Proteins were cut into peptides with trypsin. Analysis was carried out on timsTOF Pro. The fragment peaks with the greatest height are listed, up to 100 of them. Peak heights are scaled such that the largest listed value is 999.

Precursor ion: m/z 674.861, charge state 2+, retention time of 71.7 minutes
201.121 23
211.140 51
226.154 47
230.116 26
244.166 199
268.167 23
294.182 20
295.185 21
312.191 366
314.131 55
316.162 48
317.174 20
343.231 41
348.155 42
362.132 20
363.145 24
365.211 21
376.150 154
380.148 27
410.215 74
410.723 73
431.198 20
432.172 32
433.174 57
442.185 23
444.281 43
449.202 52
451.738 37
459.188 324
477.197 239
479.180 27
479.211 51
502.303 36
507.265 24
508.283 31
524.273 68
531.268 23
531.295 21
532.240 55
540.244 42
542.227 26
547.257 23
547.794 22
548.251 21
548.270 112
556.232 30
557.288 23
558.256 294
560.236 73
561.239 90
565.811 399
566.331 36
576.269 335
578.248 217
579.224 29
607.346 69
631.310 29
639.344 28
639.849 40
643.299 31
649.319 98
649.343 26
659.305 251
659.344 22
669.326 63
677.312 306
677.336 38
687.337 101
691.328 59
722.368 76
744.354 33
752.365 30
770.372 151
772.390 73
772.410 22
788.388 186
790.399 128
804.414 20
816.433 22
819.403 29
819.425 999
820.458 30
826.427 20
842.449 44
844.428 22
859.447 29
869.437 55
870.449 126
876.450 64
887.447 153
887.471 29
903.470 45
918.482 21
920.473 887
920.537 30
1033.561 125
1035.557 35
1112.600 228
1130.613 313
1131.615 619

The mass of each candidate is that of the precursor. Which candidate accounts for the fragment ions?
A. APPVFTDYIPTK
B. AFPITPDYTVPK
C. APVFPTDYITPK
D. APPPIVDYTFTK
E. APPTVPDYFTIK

Best fit: B
Matched b and y ion counts: 1 for A, 13 for B, 3 for C, 2 for D and 1 for E.

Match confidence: 99%
Explained peaks:
y7 819.425
y8 920.473
y10++ 565.811
int PIT 312.191
int PDYTV 576.269
y10 1130.613
int TPDY 477.197
y10-H2O 1112.600
y2 244.166
int PDY 376.150
y9 1033.561
int PITPDY 687.337
y6 722.368
y7++ 410.215
y5 607.346
int PITPD 524.273
int DYTV 479.211
b3 316.162
y2-H2O 226.154
y4 444.281
y3 343.231
y11++ isotope 639.849
y8-H2O++ 451.738
y9-H2O++ 508.283
y11++ 639.344
int DYT 380.148
y10-NH3++ 557.288
int PIT-H2O 294.182